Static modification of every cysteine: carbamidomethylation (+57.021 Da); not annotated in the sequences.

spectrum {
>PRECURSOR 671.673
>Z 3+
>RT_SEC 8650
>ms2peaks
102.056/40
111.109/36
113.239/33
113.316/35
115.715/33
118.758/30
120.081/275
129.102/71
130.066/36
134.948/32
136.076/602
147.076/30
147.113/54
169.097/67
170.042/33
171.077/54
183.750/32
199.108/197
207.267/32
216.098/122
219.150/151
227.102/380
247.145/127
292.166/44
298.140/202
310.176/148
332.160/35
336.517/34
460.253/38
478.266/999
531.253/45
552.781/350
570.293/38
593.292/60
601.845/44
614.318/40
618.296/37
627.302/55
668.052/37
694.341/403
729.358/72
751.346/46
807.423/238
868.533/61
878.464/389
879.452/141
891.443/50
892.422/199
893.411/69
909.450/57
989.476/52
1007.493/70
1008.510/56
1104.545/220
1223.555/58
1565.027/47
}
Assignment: VFNTGLGGYPEAITDPAYK
Reliability: very strong
PTMs: none
Chemical formula: C93H137N21O29
Calculated monoisotopic mass: 2011.9891 Da
Backbone bonds with an ion: 10 of 18
From protein: Carbamoyl-phosphate synthase [ammonia], mitochondrial (CPS1, P31327)
Position in protein: 72-90
Protein's organism: Homo sapiens
Precursor neutral mass: 2011.997 Da
Residues whose order the peaks leave open: V1-F2, N3-Y9, P16-A17
Identified fragments: 478.266 y4, 136.076 immonium Y, 694.341 y6, 878.464 y8, 227.102 internal PE, 552.781 y10^2, 120.081 immonium F, 807.423 y7, 1104.545 y10, 298.140 internal PEA, 892.422 b9-NH3, 199.108 internal PE-CO, 219.150 a2, 310.176 y2, 247.145 b2, 216.098 internal NT, 729.358 b8-NH3, 129.102 y1-H2O, 1007.493 y9, 169.097 internal PA, 593.292 y5, 909.450 b9, 627.302 internal PEAITD, 147.113 y1, 989.476 b10-NH3, 891.443 b9-H2O, 292.166 y2-H2O, 102.056 immonium E, 460.253 y4-H2O, 332.160 internal PAY, 147.076 y2-NH3^2

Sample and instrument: The biological source of the sample is Homo sapiens. Sample conditions: method: Q Exactive, LC-MS/MS. For these spectra the fragmentation method was HCD.